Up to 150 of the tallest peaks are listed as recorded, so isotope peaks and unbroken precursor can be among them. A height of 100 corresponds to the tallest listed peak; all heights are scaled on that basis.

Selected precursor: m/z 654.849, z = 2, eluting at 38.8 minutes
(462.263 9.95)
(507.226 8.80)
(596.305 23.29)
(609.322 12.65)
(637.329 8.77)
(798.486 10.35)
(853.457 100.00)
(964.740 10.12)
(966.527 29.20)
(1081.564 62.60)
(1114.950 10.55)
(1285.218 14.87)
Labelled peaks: 462.26 = y4 | 507.23 = internal PFFD | 596.31 = y10-H2O^2+ | 609.32 = y5 | 853.46 = y7 | 966.53 = y8 | 1081.56 = y9
Interpretation: VQDLPFFDTVK (prob. 99%)
Molecular formula: C62H93N13O18 | Calculated mass: 1307.6762 Da | Matched intensity: 82% | Neutral mass: 1307.683 Da

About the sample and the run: Organism: Arabidopsis thaliana. Experimental condition: strain: Col-0; time: 2.5 weeks growth; medium: soil, 16 hour photoperiod. Protease used: trypsin. Spectra were acquired on Q Exactive.